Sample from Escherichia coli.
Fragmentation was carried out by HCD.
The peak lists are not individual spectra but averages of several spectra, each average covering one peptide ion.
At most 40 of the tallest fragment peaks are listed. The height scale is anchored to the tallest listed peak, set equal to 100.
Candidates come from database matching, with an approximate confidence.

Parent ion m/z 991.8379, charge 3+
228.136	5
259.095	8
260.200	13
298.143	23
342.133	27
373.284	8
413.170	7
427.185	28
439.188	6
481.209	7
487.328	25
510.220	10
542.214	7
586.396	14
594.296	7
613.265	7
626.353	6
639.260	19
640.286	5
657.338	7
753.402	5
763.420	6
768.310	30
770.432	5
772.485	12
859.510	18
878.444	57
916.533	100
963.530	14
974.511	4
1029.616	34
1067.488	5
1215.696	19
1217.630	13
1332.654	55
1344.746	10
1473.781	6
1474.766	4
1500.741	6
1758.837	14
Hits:
1) INILDH[+57.0215]DIPEDPAEEWLGSWVNLLK (about even, 40%)
2) [+57.0215]-INILDHDIPEDPAEEWLGSWVNLLK (less likely, 35%)
3) INILD[+57.0215]HDIPEDPAEEWLGSWVNLLK (less likely, 20%)
Same sequence; the site is what is uncertain.
From protein: Protein MioC (mioC, P03817)
Peak assignments for the leading candidate:
228.136	5 "b2"
259.095	8 "int EE"
260.200	13 "y2"
298.143	23 "int PAE"
342.133	27 "int PED"
373.284	8 "y3"
413.170	7 "int EDPA"
427.185	28 "int PAEE"
439.188	6 "int PEDP"
481.209	7 "unassigned"
487.328	25 "y4"
510.220	10 "int PEDPA"
542.214	7 "unassigned"
586.396	14 "y5"
594.296	7 "unassigned"
613.265	7 "int PAEEW"
626.353	6 "unassigned"
639.260	19 "int PEDPAE"
640.286	5 "unassigned"
657.338	7 "unassigned"
753.402	5 "unassigned"
763.420	6 "b6"
768.310	30 "unassigned"
770.432	5 "unassigned"
772.485	12 "y6"
859.510	18 "y7"
878.444	57 "b7"
916.533	100 "y8"
963.530	14 "unassigned"
974.511	4 "b8-17"
1029.616	34 "y9"
1067.488	5 "unassigned"
1215.696	19 "y10"
1217.630	13 "b10"
1332.654	55 "b11"
1344.746	10 "y11"
1473.781	6 "y12"
1474.766	4 "y12 isotope"
1500.741	6 "b13"
1758.837	14 "b15"